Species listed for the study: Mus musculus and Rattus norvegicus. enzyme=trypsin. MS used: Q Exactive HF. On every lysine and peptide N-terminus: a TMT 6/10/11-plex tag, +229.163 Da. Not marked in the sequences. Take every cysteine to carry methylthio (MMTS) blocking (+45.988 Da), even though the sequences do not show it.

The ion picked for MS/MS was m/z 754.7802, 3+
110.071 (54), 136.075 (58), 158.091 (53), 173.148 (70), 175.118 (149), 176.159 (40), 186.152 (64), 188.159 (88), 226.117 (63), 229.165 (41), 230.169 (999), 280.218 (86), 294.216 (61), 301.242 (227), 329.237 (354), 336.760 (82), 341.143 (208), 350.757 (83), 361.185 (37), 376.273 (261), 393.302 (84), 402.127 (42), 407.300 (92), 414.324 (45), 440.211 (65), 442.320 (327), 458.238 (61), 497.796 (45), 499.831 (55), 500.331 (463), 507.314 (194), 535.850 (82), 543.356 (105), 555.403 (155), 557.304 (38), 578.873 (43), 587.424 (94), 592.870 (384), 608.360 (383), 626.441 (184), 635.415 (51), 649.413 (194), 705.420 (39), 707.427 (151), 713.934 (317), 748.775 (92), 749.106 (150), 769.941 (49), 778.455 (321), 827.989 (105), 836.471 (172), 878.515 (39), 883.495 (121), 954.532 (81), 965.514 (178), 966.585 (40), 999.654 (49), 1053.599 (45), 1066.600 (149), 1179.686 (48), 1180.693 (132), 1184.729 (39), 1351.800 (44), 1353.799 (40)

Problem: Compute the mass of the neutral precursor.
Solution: Multiplying (m/z − 1.00728) by 3 gives a neutral mass of 2261.319 Da.

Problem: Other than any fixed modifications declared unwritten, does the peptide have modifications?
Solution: Modifications to report: none.

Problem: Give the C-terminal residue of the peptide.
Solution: Lysine, i.e. K.

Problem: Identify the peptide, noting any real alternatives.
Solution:
1. KLLADANLEEVTMK [0.99]

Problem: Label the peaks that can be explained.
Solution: 376.273 y1, 507.314 y2, 608.360 y3, 707.427 y4, 836.471 y5, 965.514 y6, 587.424 b1, 294.216 b1^2, 350.757 b2^2, 407.300 b3^2, 999.654 b5, 500.331 b5^2, 535.850 b6^2, 1184.729 b7, 592.870 b7^2, 649.413 b8^2, 713.934 b9^2, 778.455 b10^2, 827.989 b11^2, 878.515 b12^2, 705.420 b9-NH3^2, 769.941 b10-NH3^2, 748.775 parent-H2O^3, 749.106 parent-NH3^3, 230.169 intact tag

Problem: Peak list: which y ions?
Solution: y1, y2, y3, y4, y5 and y6.

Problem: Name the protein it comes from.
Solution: Protein DEK (Dek, Q7TNV0, Mus musculus), residues 336 to 349 (shared; other genes: 1).